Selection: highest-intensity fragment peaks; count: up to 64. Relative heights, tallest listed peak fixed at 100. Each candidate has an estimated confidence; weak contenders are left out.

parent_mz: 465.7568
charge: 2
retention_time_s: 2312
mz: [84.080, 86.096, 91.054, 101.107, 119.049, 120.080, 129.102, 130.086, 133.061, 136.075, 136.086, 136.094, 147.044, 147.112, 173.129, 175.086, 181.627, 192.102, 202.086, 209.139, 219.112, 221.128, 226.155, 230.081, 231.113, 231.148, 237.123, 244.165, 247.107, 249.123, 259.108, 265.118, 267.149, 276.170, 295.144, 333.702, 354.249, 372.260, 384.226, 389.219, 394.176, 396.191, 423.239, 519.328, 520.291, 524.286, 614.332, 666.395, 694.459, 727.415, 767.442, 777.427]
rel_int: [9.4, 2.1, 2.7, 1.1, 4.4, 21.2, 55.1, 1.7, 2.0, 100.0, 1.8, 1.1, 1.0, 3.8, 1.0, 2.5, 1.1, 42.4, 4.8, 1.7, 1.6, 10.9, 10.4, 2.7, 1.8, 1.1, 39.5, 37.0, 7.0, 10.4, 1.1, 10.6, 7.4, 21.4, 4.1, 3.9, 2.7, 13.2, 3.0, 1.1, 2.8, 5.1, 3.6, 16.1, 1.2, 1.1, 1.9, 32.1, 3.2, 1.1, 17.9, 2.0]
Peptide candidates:
#1 YTFFKPK (confidence 99%)
Mods: none | Mass error: -2.2 ppm | Backbone bonds with an ion: 6 of 6 | Protein: Magnesium-protoporphyrin IX monomethyl ester [oxidative] cyclase, chloroplastic (CRD1, Q9M591) | Residues: 204-210 | Precursor neutral mass: 929.499 Da | Stretches of unproven order: none
What each peak is: 84.080 [imm. K-NH3]; 101.107 [imm. K]; 120.080 [imm. F]; 129.102 [y1-H2O]; 130.086 [y1-NH3]; 136.075 [imm. Y]; 147.112 [y1]; 221.128 [TF-CO internal]; 226.155 [y2-H2O]; 231.113 [TF-H2O internal]; 237.123 [a2]; 244.165 [y2]; 247.107 [b2-H2O]; 249.123 [TF internal]; 265.118 [b2]; 267.149 [FF-CO internal]; 276.170 [FK internal]; 295.144 [FF internal]; 333.702 [y5^2]; 354.249 [y3-H2O]; 372.260 [y3]; 384.226 [y6^2]; 394.176 [b3-H2O]; 396.191 [TFF internal]; 423.239 [FFK internal]; 519.328 [y4]; 520.291 [FFKP internal]; 524.286 [TFFK internal]; 666.395 [y5]; 767.442 [y6]

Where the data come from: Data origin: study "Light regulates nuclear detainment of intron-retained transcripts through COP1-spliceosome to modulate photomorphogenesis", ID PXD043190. The sample comes from Arabidopsis thaliana. Sample conditions: genotype: DCS2 overexpression (YFP tag); treatment: immunoprecipitation bait DCS2 (YFP tag). Enzyme used for proteolysis: trypsin. The fragmentation method was HCD, and the measurements were made on Orbitrap Fusion.